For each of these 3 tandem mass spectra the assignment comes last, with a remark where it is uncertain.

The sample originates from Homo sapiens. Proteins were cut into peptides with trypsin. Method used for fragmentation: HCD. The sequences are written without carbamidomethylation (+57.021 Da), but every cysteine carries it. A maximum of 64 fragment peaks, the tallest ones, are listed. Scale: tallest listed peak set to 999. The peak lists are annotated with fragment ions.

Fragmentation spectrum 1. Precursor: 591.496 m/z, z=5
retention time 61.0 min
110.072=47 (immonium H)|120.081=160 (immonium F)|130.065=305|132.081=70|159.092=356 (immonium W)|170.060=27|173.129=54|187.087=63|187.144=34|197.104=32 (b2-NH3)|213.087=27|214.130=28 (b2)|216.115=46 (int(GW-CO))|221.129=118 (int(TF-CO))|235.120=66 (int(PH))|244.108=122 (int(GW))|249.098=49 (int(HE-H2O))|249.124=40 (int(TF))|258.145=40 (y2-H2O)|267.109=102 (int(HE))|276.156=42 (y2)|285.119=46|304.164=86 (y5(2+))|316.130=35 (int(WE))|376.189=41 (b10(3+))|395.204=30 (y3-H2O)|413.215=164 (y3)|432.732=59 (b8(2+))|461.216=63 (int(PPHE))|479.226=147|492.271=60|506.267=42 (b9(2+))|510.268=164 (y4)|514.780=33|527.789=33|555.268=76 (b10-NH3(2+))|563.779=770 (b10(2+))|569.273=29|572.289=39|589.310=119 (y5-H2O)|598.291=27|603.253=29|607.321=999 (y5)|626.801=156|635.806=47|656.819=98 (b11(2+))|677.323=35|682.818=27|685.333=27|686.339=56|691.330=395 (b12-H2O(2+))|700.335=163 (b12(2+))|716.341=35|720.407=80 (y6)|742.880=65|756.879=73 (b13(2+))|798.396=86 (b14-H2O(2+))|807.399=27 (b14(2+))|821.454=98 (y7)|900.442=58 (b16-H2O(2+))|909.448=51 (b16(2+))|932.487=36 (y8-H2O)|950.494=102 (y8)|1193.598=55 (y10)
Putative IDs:
#1 GRVHSRGNFDWSLTFGWETLPPHEK	almost certain, 99%
Modified residues: none | Explained intensity: 78% | Backbone bonds with an ion: 17 of 24 | Observed mass: 2952.444 Da | Stretches of unproven order: G1-R2, V3-N8, E24-K25

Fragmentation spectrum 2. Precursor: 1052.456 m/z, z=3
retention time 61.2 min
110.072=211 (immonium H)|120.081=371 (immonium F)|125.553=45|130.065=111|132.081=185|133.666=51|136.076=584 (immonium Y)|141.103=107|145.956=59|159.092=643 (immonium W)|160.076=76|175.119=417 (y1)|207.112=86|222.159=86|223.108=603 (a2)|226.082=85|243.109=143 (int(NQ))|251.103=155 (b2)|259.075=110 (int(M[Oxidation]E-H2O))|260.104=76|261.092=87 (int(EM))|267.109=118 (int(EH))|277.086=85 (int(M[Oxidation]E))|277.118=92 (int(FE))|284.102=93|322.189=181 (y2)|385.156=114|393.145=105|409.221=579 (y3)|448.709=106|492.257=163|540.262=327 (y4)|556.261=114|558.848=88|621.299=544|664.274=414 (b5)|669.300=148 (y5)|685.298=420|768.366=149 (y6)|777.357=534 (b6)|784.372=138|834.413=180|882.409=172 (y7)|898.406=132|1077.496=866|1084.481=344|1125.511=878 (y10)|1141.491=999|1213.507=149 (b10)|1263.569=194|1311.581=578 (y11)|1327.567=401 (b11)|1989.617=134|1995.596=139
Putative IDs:
#1 SYFEHIGTYDNQM[Oxidation]EIWGGENVEMSFR	more likely than not, 80%
#2 SYFEHIGTYDNQMEIWGGENVEM[Oxidation]SFR	less likely, 20%
The fragments leave the site open.
Observed mass: 3154.346 Da

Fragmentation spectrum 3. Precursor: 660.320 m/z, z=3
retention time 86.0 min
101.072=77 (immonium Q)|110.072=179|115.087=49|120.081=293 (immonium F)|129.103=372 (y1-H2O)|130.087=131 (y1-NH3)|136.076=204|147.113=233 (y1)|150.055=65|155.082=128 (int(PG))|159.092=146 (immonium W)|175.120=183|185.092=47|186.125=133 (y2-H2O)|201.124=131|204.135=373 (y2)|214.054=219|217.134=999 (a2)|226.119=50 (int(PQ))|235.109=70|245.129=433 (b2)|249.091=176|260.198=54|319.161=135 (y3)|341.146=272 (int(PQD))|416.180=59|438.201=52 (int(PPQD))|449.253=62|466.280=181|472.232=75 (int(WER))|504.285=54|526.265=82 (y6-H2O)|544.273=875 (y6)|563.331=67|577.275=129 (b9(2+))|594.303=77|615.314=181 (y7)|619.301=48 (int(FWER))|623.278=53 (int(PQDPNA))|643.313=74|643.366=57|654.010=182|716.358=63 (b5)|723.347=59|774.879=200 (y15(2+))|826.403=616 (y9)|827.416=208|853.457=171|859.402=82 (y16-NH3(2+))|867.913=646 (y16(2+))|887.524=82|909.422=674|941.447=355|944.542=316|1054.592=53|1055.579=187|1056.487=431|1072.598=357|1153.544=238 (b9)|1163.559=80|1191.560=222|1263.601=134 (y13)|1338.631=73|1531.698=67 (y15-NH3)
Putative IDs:
#1 PFWERPPQDPNAPGADGK	almost certain, 99%
Modified residues: none | Explained intensity: 57% | Backbone bonds with an ion: 9 of 17 | Observed mass: 1977.938 Da | Stretches of unproven order: P1-F2, E4-R5, P6-D9, P10-N11, P13-A15